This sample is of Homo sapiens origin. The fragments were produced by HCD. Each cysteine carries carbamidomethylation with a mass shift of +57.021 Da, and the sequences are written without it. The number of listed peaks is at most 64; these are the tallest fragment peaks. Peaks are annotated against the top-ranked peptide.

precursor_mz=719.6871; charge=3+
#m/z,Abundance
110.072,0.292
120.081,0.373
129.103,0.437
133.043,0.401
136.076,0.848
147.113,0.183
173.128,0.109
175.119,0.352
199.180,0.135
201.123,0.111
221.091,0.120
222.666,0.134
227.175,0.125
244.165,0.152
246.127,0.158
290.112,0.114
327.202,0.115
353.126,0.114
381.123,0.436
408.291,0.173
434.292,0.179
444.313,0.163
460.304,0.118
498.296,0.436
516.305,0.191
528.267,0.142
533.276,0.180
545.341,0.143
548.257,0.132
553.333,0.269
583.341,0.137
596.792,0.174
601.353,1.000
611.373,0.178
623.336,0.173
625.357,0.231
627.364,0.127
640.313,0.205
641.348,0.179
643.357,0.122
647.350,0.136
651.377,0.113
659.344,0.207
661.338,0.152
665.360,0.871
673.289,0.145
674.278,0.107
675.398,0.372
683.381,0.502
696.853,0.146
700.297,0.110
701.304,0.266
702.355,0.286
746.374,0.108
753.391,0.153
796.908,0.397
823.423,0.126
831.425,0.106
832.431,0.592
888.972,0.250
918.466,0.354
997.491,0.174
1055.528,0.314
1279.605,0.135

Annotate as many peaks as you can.
175.119: y1 +R, 831.425: y8, 918.466: y9 +S, 1055.528: y10 +H, 528.267: y10++, 596.792: y11++ +H, 1279.605: y12 +S, 640.313: y12++, 696.853: y13++ +L, 753.391: y14++ +L, 796.908: y15++ +S, 832.431: y16++ +A, 888.972: y17++ +L, 997.491: y19++ +GC, 221.091: b2 +YG, 381.123: b3 +C, 823.423: y16-H2O++, 353.126: a3, 110.072: immonium H, 133.043: immonium C(cam), 136.076: immonium Y

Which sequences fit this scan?
YGCLASLLSHHSAQELAGSR - confident, 99%

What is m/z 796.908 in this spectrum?
The identity of the m/z 796.908 peak is y15++: the last 15 residues (SLLSHHSAQELAGSR), charge 2+.

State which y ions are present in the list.
y1, y8, y9, y10, y11, y12, y13, y14, y15, y16, y17 and y19.

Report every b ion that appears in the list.
b2 and b3.

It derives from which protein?
Hydroxymethylglutaryl-CoA synthase, mitochondrial (HMGCS2, P54868), residues 387 to 406.